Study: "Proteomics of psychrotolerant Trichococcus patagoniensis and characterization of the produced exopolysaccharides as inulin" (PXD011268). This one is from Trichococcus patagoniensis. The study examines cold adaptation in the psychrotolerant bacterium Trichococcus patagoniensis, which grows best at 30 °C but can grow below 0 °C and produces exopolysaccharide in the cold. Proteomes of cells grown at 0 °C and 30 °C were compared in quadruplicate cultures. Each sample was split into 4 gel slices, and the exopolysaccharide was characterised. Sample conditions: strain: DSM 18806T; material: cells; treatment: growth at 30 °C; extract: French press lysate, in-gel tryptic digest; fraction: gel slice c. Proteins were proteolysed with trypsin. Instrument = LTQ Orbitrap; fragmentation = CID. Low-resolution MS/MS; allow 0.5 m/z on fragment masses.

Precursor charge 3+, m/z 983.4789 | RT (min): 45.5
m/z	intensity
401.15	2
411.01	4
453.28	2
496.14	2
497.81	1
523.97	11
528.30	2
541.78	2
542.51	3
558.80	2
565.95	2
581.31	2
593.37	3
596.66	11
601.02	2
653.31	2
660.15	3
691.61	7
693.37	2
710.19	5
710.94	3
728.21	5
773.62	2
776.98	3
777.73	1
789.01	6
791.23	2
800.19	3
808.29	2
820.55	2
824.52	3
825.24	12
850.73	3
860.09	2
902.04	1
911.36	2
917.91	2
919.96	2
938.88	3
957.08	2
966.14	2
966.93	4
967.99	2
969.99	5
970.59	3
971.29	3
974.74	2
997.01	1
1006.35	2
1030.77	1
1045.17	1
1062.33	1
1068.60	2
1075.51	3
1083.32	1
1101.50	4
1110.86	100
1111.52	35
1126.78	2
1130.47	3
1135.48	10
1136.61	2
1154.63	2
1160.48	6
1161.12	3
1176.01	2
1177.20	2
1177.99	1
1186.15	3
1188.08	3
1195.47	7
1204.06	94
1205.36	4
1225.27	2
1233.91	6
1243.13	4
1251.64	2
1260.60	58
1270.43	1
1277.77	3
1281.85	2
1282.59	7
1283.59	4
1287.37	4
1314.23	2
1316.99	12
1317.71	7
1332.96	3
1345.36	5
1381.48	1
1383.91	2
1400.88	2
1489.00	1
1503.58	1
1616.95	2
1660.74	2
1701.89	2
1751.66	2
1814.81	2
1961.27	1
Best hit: EGEIISVPIAHGEGNYFC[Carbamidomethyl]DAETLADLK
Confidence: 99%
PTMs: carbamidomethylation on C18
Molecular formula: C129H198N32O45S
Precursor mass error: +8.1 ppm
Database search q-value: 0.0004
Source protein: Phosphoribosylformylglycinamidine synthase subunit PurQ (purQ, A0A2T5IIG9)
Stretches of unproven order: E1-E3, I9-A10, H11-Y16, C18-E21, T22-D25, L26-K27
Annotation:
660.15 → y6
1135.48 → y10
1282.59 → y11
970.59 → y17++
1110.86 → y20++
1160.48 → y21++
1204.06 → y22++
1260.60 → y23++
1316.99 → y24++
728.21 → b7
825.24 → b8
1345.36 → b25++
411.01 → b4-H2O
523.97 → b5-H2O
710.19 → b7-H2O
1243.13 → b23-H2O++
401.15 → a4
1136.61 → y10 isotope
1283.59 → y11 isotope